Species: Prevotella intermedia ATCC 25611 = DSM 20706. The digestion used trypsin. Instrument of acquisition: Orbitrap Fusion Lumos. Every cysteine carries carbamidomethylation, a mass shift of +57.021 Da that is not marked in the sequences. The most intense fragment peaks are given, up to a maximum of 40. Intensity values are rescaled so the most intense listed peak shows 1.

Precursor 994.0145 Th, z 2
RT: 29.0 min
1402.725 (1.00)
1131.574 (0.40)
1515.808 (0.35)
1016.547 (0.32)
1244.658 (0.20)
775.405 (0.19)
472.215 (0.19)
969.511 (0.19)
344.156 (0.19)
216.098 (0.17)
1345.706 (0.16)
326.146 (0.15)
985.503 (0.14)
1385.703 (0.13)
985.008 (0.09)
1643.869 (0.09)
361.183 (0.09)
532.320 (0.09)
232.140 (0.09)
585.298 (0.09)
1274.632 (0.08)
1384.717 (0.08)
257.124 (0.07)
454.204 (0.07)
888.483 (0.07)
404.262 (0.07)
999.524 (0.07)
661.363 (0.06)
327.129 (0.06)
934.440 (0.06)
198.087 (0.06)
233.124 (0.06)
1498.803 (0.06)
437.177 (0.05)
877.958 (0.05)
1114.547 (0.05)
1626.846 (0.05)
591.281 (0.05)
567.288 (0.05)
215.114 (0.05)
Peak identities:
y12+	1402.725
y9+	1131.574
y13+	1515.808
y8+	1016.547
y10+	1244.658
y6+	775.405
b5+	472.215
b4+	344.156
b3+	216.098
y11+	1345.706
b4-H2O+	326.146
precursor-NH3++	985.503
y12-NH3+	1385.703
precursor-H2O++	985.008
y14+	1643.869
y4+	532.320
b6+	585.298
y12-H2O+	1384.717
internal QQ	257.124
b5-H2O+	454.204
y7+	888.483
y3+	404.262
y8-NH3+	999.524
y5+	661.363
b4-NH3+	327.129
b3-H2O+	198.087
y15-NH3++	877.958
y9-NH3+	1114.547
y14-NH3+	1626.846
b6-H2O+	567.288
Putative IDs:
  GASQQIGTIDQINEQTRK | firm
Share of listed intensity explained: 86% | Cleavages seen: 13 of 17 | Observed mass: 1986.014 Da | Stretches of unproven order: G1-S3, T16-K18